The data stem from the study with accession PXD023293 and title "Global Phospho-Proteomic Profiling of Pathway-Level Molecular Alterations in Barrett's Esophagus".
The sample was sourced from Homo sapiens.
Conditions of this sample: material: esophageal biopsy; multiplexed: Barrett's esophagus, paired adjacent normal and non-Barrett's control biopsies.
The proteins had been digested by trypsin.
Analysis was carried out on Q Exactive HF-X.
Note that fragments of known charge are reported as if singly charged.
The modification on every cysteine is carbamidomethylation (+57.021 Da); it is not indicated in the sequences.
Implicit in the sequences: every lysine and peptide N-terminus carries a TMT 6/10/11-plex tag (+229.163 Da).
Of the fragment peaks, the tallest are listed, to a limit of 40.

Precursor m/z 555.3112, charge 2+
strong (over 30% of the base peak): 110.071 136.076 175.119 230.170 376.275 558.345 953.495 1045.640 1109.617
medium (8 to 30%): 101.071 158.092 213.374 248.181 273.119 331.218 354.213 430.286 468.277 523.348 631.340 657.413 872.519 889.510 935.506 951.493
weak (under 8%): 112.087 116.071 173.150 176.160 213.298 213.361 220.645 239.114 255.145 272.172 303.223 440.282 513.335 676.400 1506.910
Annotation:
immonium Q	101.071
immonium R-NH3	112.087
immonium Y	136.076
y1-NH3	158.092
y1	175.119
whole tag	230.170
y2-NH3	273.119
a1	303.223
b1	331.218
b2	430.286
b3	558.345
b4	657.413
b6	935.506
prec	1109.617
Peptide call: TVQVYDR
Estimated confidence: fairly confident
Formula: C46[13C]4H81N12[15N]O15
Theoretical neutral mass: 1108.6080 Da
Mass error: -0.1 ppm
Explained intensity: 55%
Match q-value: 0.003
Order taken from the database: Y5-D6